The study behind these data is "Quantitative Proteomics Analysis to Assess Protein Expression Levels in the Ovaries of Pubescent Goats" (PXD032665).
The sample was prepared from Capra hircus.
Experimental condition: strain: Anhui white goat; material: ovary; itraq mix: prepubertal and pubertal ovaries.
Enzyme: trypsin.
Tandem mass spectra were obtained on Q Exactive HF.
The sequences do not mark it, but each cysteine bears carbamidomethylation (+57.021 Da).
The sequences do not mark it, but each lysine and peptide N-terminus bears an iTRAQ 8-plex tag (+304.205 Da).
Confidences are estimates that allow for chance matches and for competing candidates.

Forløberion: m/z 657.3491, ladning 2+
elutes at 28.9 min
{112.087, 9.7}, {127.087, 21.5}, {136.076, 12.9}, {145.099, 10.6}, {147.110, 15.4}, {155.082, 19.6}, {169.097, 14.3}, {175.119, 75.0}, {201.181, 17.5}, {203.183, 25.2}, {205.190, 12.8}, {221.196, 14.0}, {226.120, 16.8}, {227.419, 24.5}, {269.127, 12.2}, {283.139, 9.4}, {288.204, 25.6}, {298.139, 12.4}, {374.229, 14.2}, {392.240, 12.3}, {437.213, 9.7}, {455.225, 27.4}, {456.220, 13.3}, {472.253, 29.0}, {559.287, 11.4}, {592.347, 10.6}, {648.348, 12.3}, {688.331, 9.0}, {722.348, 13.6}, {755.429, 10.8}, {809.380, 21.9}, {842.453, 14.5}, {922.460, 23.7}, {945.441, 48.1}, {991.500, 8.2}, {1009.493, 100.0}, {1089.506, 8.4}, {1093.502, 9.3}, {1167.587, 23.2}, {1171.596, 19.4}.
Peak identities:
ion	m/z
y1 +R	175.119
y4 +PAE	472.253
y5 +S	559.287
y6 +Y	722.348
y7 +S	809.380
y8 +L	922.460
b1 +S	392.240
b4 +LSY	755.429
b5 +S	842.453
y4-NH3	455.225
precursor-H2O^2+	648.348
PAE internal	298.139
imm R-NH3	112.087
imm Y	136.076
Assignment: SLSYSPAER
Match confidence: high, 99%
Modified residues: only the fixed ones
Chemical formula: C50[13C]7H92N15[15N]O19
Calculated mass: 1312.6930 Da
Error: -7.1 ppm
Stretches of unproven order: P6-E8